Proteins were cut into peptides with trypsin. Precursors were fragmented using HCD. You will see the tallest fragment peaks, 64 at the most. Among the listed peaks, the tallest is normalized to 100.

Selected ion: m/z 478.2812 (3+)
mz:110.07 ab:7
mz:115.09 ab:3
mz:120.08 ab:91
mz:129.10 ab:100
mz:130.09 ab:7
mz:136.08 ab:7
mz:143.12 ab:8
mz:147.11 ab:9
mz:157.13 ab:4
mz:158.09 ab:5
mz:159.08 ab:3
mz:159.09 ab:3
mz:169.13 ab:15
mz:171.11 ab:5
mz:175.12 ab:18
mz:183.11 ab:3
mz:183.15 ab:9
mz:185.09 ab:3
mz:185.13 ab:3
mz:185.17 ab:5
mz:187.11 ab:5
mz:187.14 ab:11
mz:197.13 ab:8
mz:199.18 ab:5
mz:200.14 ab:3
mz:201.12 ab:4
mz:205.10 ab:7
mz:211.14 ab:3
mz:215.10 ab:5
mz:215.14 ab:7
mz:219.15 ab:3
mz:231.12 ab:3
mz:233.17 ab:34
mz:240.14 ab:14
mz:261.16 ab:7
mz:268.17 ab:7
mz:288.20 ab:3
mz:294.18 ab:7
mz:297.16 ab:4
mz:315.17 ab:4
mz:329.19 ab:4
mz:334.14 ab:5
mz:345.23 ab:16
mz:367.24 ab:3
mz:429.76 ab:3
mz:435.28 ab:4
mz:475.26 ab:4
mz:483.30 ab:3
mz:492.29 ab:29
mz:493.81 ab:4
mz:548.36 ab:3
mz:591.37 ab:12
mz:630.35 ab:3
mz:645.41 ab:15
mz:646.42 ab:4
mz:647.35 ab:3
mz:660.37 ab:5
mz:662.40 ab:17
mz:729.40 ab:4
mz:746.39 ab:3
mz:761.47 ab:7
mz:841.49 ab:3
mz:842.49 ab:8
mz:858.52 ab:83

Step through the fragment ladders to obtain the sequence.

Taking the precursor at m/z 478.2812 with its charge of 3+, we get a neutral mass of 1431.822 Da.

The y-ion series, read from the C-terminus, with a start of 19.018 (water plus a proton):
y1 175.12: +156.10 = R
y2 288.20: +113.08 = L/I
y3 345.23: +57.03 = G
y4 492.29: +147.06 = F
y5 591.37: +99.08 = V
y6 662.40: +71.03 = A
y7 761.47: +99.07 = V
y8 858.52: +97.05 = P
Difference between MH+ and the last y ion: 574.31 = an unassigned stretch

Starting from a proton (1.007), the b series reads from the N-terminus:
b2 261.16: +260.15 = a gap, perhaps F + L/I
b ion 842.49: +581.33 = an unassigned stretch

b 261.16 plus y 858.52 differs from the neutral mass plus two protons by 314.16 = a gap, perhaps K + W, or Q + W

Partial sequence: (260.15 Da)(314.16 Da)PVAVFGLR. I and L are not distinguished.

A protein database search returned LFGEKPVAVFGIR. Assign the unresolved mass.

260.15: LF, 260.152 by calculation
314.16: GEK, 314.159 by calculation
The whole peptide comes to 1431.824 Da, against 1431.822 measured.

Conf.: confident, 99%
Annotation: 175.12 = y1 | 288.20 = y2 | 345.23 = y3 | 492.29 = y4 | 591.37 = y5 | 662.40 = y6 | 761.47 = y7 | 858.52 = y8 | 429.76 = y8++ | 493.81 = y9++ | 660.37 = y12++ | 261.16 = b2 | 842.49 = b8 | 158.09 = y1-NH3 | 475.26 = y4-NH3 | 841.49 = y8-NH3 | 233.17 = a2 | 143.12 = int VA-CO | 169.13 = int PV-CO | 171.11 = int VA | 197.13 = int PV | 205.10 = int FG | 268.17 = int PVA | 297.16 = int GEK-H2O | 315.17 = int GEK | 334.14 = int FGE | 367.24 = int PVAV | 120.08 = Imm-F